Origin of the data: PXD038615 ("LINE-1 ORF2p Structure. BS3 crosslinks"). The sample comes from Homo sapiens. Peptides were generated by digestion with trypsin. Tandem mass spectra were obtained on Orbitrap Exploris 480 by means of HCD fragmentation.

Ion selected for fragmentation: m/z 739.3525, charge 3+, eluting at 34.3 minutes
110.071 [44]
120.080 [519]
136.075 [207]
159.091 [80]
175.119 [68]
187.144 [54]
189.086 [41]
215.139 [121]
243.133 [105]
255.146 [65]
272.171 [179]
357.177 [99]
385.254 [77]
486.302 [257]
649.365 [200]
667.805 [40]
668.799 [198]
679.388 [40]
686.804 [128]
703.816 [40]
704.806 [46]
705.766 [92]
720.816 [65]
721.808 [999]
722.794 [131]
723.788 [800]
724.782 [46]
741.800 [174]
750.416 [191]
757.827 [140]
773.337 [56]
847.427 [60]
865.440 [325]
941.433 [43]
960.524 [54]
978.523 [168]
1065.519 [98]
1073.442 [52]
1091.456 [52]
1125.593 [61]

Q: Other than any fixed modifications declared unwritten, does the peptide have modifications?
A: Yes, it has oxidation on M7.

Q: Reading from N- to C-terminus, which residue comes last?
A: R = arginine.

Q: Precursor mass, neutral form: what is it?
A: Taking the proton mass 1.00728 off the m/z and then multiplying by 3 gives 2215.036 Da.

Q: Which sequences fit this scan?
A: LENLEEM[+15.9949]DTFLDTYTLPR 0.99

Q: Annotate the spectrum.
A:
175.12	y1+
272.17	y2+
385.25	y3+
486.30	y4+
649.37	y5+
750.42	y6+
865.44	y7+
978.52	y8+
1125.59	y9+
243.13	b2+
357.18	b3+
1091.46	b9+
255.15	y2-NH3+
847.43	y7-H2O+
1073.44	b9-H2O+
215.14	a2+
120.08	imm(F)
136.08	imm(Y)

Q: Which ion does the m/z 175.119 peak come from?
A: That peak, m/z 175.119, is y1+: the last residue (R), charge 1+.

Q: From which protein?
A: LINE-1 retrotransposable element ORF2 protein (O00370), residues 423 to 440.

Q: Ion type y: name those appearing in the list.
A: y1, y2, y3, y4, y5, y6, y7, y8 and y9.